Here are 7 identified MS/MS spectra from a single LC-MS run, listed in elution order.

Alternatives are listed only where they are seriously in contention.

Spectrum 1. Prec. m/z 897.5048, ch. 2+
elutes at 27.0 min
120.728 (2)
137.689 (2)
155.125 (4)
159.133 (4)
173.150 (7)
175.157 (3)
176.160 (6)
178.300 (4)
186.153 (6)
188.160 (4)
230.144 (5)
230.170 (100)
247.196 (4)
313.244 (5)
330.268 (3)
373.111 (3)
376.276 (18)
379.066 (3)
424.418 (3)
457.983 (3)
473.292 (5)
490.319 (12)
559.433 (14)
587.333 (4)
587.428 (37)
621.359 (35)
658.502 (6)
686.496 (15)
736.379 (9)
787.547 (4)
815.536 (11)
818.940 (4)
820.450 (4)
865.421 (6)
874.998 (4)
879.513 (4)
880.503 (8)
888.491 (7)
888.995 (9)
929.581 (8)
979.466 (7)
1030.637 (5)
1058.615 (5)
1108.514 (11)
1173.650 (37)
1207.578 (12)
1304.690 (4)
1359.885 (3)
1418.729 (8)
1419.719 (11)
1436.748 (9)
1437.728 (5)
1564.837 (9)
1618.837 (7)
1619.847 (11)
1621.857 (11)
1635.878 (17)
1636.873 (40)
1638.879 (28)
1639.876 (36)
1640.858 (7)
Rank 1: (+229.16)-K(+229.16)VENEDMNK(+229.16)
Conf.: very high
Peaks accounted for: 376.276 [y1] | 490.319 [y2] | 621.359 [y3] | 736.379 [y4] | 865.421 [y5] | 979.466 [y6] | 1108.514 [y7] | 1207.578 [y8] | 587.428 [b1] | 686.496 [b2] | 815.536 [b3] | 929.581 [b4] | 1058.615 [b5] | 1173.650 [b6] | 587.333 [b6^2+] | 1304.690 [b7] | 1418.729 [b8] | 473.292 [y2-NH3] | 559.433 [a1] | 658.502 [a2] | 787.547 [a3] | 888.491 [precursor-H2O^2+] | 888.995 [precursor-NH3^2+] | 230.170 [tag ion]

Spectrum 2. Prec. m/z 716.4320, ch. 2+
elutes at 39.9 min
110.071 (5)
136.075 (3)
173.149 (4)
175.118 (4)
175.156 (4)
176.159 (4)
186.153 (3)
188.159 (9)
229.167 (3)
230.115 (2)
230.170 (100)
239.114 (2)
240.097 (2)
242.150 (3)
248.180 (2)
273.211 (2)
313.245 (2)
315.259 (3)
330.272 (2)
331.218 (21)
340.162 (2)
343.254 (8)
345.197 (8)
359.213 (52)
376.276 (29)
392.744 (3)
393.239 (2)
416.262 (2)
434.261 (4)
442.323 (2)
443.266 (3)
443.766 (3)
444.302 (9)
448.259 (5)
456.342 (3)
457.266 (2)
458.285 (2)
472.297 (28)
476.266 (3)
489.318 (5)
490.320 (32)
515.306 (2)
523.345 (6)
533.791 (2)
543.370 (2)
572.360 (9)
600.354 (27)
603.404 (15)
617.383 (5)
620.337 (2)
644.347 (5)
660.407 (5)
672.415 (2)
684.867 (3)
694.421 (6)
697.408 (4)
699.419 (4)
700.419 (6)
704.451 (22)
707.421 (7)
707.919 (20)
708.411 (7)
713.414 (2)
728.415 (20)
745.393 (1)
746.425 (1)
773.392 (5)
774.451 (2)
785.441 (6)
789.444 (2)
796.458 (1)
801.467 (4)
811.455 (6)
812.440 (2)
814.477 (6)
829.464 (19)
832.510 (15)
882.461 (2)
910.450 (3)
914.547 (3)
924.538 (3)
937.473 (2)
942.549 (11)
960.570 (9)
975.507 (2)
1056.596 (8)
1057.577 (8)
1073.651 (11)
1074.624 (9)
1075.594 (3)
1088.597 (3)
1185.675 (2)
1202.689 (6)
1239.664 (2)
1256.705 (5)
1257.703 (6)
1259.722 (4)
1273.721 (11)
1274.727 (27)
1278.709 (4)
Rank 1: (+229.16)-ELQQTINK(+229.16)
Conf.: very high
Peaks accounted for: 376.276 [y1] | 490.320 [y2] | 603.404 [y3] | 704.451 [y4] | 832.510 [y5] | 960.570 [y6] | 1073.651 [y7] | 359.213 [b1] | 472.297 [b2] | 600.354 [b3] | 728.415 [b4] | 829.464 [b5] | 942.549 [b6] | 1056.596 [b7] | 811.455 [b5-H2O] | 812.440 [b5-NH3] | 924.538 [b6-H2O] | 331.218 [a1] | 444.302 [a2] | 572.360 [a3] | 700.419 [a4] | 801.467 [a5] | 914.547 [a6] | 707.919 [precursor-NH3^2+] | 230.115 [int QT] | 242.150 [int LQ] | 230.170 [tag ion]

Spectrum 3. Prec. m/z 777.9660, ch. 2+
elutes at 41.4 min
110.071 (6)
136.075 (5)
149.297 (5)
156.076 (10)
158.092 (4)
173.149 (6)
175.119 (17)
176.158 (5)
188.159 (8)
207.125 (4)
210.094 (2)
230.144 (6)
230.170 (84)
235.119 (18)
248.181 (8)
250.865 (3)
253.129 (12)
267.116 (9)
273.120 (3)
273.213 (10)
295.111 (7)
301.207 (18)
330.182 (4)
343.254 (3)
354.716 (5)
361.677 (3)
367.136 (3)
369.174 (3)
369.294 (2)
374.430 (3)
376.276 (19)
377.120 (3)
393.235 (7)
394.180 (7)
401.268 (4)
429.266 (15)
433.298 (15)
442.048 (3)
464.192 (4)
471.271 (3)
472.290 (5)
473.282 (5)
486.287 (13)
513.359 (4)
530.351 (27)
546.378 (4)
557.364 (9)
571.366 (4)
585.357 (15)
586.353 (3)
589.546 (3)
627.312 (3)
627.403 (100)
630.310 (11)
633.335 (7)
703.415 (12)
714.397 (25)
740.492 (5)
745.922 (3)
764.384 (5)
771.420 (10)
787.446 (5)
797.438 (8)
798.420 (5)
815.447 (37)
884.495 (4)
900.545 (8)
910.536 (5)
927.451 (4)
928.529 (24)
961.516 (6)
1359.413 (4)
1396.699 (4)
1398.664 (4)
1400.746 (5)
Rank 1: (+229.16)-AQGVETLPPGK(+229.16)
Conf.: very high
Peaks accounted for: 376.276 [y1] | 433.298 [y2] | 530.351 [y3] | 627.403 [y4] | 740.492 [y5] | 301.207 [b1] | 429.266 [b2] | 486.287 [b3] | 585.357 [b4] | 714.397 [b5] | 815.447 [b6] | 928.529 [b7] | 797.438 [b6-H2O] | 798.420 [b6-NH3] | 273.213 [a1] | 401.268 [a2] | 557.364 [a4] | 230.170 [tag ion]

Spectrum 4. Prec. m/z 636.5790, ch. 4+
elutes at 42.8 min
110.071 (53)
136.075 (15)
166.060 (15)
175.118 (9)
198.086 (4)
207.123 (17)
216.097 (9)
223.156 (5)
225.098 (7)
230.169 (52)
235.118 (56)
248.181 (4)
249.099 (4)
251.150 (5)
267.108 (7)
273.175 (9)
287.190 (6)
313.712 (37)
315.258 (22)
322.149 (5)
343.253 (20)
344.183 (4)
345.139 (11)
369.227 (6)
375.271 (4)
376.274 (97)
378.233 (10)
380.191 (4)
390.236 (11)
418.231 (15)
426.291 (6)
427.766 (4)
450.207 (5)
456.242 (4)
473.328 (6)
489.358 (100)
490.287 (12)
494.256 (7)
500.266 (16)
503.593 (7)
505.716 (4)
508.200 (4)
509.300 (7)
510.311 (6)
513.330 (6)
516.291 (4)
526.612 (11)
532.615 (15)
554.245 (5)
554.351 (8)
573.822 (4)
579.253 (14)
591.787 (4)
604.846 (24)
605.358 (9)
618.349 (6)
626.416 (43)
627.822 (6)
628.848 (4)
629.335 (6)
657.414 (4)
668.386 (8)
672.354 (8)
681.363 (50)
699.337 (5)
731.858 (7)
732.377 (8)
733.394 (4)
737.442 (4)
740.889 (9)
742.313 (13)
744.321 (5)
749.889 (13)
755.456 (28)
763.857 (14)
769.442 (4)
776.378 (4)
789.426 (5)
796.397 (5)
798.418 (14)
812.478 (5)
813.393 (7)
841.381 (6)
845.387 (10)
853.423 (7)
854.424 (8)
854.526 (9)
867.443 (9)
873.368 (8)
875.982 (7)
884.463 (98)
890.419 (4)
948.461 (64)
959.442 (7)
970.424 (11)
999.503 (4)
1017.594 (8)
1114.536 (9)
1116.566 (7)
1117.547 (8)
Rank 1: (+229.16)-IM(+15.99)QNTDPHSQEYVEHLK(+229.16)
Conf.: very high
Peaks accounted for: 376.274 [y1] | 489.358 [y2] | 626.416 [y3] | 313.712 [y3^2+] | 755.456 [y4] | 378.233 [y4^2+] | 854.526 [y5] | 427.766 [y5^2+] | 1017.594 [y6] | 509.300 [y6^2+] | 573.822 [y7^2+] | 681.363 [y9^2+] | 749.889 [y10^2+] | 500.266 [y10^3+] | 798.418 [y11^2+] | 532.615 [y11^3+] | 343.253 [b1] | 490.287 [b2] | 618.349 [b3] | 948.461 [b6] | 591.787 [b8^2+] | 699.337 [b10^2+] | 763.857 [b11^2+] | 845.387 [b12^2+] | 959.442 [b14^2+] | 737.442 [y4-H2O] | 369.227 [y4-H2O^2+] | 628.848 [y8-H2O^2+] | 629.335 [y8-NH3^2+] | 672.354 [y9-H2O^2+] | 740.889 [y10-H2O^2+] | 426.291 [b2-CH4SO] | 554.351 [b3-CH4SO] | 668.386 [b4-CH4SO] | 769.442 [b5-CH4SO] | 884.463 [b6-CH4SO] | 315.258 [a1] | 198.086 [int NT-H2O] | 207.123 [int PH-CO] | 216.097 [int NT] | 223.156 [int HL-CO] | 225.098 [int HS] | 235.118 [int PH] | 249.099 [int EH-H2O] | 251.150 [int HL] | 267.108 [int EH] | 322.149 [int PHS] | 345.139 [int SQE] | 380.191 [int EHL] | 450.207 [int PHSQ] | 508.200 [int SQEY] | 579.253 [int PHSQE] | 742.313 [int PHSQEY] | 110.071 [immonium H] | 136.075 [immonium Y] | 230.169 [tag ion]

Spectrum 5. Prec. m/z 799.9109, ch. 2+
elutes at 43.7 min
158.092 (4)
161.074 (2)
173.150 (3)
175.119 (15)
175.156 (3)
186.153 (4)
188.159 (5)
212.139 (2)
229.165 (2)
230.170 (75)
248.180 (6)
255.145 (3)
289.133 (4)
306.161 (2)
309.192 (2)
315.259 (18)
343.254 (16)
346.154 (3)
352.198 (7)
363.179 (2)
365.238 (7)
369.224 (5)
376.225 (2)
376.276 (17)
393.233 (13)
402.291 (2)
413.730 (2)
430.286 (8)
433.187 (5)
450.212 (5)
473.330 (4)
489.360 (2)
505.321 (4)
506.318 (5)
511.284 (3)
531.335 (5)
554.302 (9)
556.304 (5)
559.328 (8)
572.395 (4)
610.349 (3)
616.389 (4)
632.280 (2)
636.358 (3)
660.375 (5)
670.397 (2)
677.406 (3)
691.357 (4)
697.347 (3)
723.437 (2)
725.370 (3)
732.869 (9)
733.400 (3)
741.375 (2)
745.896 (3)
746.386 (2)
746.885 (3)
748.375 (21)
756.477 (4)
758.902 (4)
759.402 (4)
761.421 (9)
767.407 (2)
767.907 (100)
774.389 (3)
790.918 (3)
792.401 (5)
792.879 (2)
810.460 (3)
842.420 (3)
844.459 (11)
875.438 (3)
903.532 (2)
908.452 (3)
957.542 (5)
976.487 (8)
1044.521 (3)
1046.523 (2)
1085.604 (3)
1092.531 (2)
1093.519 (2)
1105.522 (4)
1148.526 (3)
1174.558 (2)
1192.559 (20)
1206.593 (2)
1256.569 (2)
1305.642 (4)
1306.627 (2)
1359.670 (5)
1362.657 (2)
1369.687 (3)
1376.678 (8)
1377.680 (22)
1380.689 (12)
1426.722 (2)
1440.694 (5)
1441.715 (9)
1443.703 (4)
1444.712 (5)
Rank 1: (+229.16)-ISETTM(+15.99)LQSGMR
Conf.: very high
Peaks accounted for: 175.119 [y1] | 306.161 [y2] | 363.179 [y3] | 450.212 [y4] | 691.357 [y6] | 1256.569 [y11] | 343.254 [b1] | 430.286 [b2] | 559.328 [b3] | 660.375 [b4] | 761.421 [b5] | 908.452 [b6] | 158.092 [y1-NH3] | 289.133 [y2-NH3] | 346.154 [y3-NH3] | 433.187 [y4-NH3] | 774.389 [y7-CH4SO] | 875.438 [y8-CH4SO] | 976.487 [y9-CH4SO] | 1105.522 [y10-CH4SO] | 1192.559 [y11-CH4SO] | 844.459 [b6-CH4SO] | 957.542 [b7-CH4SO] | 1085.604 [b8-CH4SO] | 315.259 [a1] | 402.291 [a2] | 531.335 [a3] | 767.907 [precursor-CH4SO^2+] | 230.170 [tag ion]

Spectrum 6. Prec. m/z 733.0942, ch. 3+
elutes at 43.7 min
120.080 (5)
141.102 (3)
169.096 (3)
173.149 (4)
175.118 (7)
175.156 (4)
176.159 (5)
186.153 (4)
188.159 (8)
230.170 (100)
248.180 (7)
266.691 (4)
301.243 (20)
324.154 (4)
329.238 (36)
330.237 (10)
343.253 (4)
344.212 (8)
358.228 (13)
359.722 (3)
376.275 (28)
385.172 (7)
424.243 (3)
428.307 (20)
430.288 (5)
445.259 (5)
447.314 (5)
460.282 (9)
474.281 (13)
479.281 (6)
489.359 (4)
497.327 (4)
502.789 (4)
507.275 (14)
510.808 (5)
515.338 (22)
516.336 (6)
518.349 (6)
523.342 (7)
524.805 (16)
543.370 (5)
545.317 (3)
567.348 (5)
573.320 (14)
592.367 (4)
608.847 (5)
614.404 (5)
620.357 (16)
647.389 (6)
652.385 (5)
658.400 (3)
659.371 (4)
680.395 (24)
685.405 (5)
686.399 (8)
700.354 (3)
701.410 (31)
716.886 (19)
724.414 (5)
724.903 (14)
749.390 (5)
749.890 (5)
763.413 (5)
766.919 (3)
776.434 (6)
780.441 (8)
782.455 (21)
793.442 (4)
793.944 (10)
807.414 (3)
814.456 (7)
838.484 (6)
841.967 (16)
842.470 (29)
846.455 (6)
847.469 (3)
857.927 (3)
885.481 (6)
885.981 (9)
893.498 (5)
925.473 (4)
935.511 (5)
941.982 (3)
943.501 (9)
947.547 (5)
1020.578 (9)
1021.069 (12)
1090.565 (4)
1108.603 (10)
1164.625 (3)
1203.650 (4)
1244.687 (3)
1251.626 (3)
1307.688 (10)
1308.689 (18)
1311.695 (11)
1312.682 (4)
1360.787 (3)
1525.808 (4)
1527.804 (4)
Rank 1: (+229.16)-VVSPPEPEK(+229.16)EEAAK(+229.16)
Conf.: very high
Peaks accounted for: 376.275 [y1] | 447.314 [y2] | 518.349 [y3] | 647.389 [y4] | 776.434 [y5] | 567.348 [y6^2+] | 680.395 [y8^2+] | 793.442 [y10^2+] | 841.967 [y11^2+] | 885.481 [y12^2+] | 329.238 [b1] | 428.307 [b2] | 515.338 [b3] | 838.484 [b6] | 430.288 [y2-NH3] | 497.327 [b3-H2O] | 301.243 [a1] | 324.154 [int PPE] | 230.170 [tag ion] | 842.470 [y11^2+ iso1] | 885.981 [y12^2+ iso1]

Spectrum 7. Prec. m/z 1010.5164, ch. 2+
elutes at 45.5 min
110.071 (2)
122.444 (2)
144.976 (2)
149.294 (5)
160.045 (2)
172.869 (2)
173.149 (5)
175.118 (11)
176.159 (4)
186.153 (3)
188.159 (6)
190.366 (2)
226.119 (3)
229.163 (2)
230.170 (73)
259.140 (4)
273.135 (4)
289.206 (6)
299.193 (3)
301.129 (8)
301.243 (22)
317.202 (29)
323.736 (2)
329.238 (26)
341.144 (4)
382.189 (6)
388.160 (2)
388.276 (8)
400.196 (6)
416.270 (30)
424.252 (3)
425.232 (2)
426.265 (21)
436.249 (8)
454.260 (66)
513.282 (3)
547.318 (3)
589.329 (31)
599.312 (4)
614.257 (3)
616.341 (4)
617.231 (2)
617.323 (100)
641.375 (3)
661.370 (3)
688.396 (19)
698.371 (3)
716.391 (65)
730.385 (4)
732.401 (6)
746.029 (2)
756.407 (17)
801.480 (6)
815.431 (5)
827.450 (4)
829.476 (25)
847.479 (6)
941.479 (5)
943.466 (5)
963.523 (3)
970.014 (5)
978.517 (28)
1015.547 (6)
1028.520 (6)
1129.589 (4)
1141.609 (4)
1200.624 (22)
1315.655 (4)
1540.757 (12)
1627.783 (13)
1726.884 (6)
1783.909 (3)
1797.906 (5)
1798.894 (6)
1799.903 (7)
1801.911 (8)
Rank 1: (+229.16)-VSPQDANSLM(+15.99)ANGTLTR
Conf.: very high
Peaks accounted for: 175.118 [y1] | 547.318 [y5] | 661.370 [y6] | 732.401 [y7] | 329.238 [b1] | 416.270 [b2] | 641.375 [b4] | 756.407 [b5] | 827.450 [b6] | 941.479 [b7] | 1028.520 [b8] | 1141.609 [b9] | 259.140 [y2-NH3] | 815.431 [y8-CH4SO] | 1015.547 [y10-CH4SO] | 1129.589 [y11-CH4SO] | 1200.624 [y12-CH4SO] | 1315.655 [y13-CH4SO] | 1726.884 [b15-H2O] | 301.243 [a1] | 388.276 [a2] | 978.517 [precursor-CH4SO^2+] | 230.170 [tag ion]

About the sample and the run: The study's record names Homo sapiens and Mus musculus. Protease used: trypsin. Tandem mass spectra were obtained by HCD.